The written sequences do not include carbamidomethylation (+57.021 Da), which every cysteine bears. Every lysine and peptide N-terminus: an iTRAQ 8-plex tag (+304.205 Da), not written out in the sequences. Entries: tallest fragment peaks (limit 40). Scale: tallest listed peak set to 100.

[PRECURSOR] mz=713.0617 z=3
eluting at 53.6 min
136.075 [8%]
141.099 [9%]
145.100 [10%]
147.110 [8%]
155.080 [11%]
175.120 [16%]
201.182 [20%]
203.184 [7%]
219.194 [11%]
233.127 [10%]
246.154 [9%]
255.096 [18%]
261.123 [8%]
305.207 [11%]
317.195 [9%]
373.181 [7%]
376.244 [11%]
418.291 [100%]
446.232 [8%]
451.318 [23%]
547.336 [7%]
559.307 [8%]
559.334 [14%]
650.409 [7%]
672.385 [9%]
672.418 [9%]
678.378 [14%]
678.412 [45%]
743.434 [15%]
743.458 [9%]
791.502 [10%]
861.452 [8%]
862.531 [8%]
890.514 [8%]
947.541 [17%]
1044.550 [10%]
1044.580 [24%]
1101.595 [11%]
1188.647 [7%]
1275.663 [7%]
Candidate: LPYLASSGPGFALLEAAR
Match confidence: 0.99
Modified residues: only the fixed ones; Precursor error: -11.8 ppm; Backbone bonds with an ion: 14 of 17; Neutral mass: 2136.163 Da
What each peak is:
136.075 [8%] [immonium Y]
141.099 [9%] [?]
145.100 [10%] [?]
147.110 [8%] [?]
155.080 [11%] [internal-GP]
175.120 [16%] [y1]
201.182 [20%] [?]
203.184 [7%] [?]
219.194 [11%] [?]
233.127 [10%] [internal-PY-CO]
246.154 [9%] [y2]
255.096 [18%] [?]
261.123 [8%] [internal-PY]
305.207 [11%] [?]
317.195 [9%] [y3]
373.181 [7%] [?]
376.244 [11%] [?]
418.291 [100%] [b1]
446.232 [8%] [y4]
451.318 [23%] [?]
547.336 [7%] [?]
559.307 [8%] [?]
559.334 [14%] [?]
650.409 [7%] [a3]
672.385 [9%] [?]
672.418 [9%] [?]
678.378 [14%] [?]
678.412 [45%] [b3]
743.434 [15%] [y7]
743.458 [9%] [?]
791.502 [10%] [b4]
861.452 [8%] [?]
862.531 [8%] [b5]
890.514 [8%] [y8]
947.541 [17%] [y9]
1044.550 [10%] [?]
1044.580 [24%] [y10]
1101.595 [11%] [y11]
1188.647 [7%] [y12]
1275.663 [7%] [y13]

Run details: The sample was sourced from Arachis hypogaea. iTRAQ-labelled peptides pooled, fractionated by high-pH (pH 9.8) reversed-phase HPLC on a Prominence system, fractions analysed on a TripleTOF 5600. Sample conditions: run type: fraction series; material: shell; extract: high-pH reversed-phase peptide fraction; itraq channels: mixed treatment conditions. The protease used was trypsin. Instrument = TripleTOF 5600.